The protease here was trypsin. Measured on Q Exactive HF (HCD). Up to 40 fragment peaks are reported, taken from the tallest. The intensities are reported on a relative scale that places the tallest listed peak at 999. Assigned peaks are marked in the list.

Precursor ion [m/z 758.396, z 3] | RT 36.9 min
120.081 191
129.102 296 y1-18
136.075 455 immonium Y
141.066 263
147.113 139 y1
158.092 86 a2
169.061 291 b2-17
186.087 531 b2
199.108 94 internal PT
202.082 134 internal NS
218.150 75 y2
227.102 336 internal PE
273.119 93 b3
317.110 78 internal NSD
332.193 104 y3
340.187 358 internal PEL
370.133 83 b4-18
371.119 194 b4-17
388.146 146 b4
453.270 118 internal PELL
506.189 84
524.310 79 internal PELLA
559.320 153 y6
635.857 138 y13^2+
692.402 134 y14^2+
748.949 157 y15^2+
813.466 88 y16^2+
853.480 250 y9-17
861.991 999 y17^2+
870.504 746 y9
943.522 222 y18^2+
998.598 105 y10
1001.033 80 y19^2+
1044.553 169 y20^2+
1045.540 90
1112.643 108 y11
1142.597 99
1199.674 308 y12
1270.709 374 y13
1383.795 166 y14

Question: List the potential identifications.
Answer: ANSDYPELLASNKPTLGGLNAK
Reliability: confident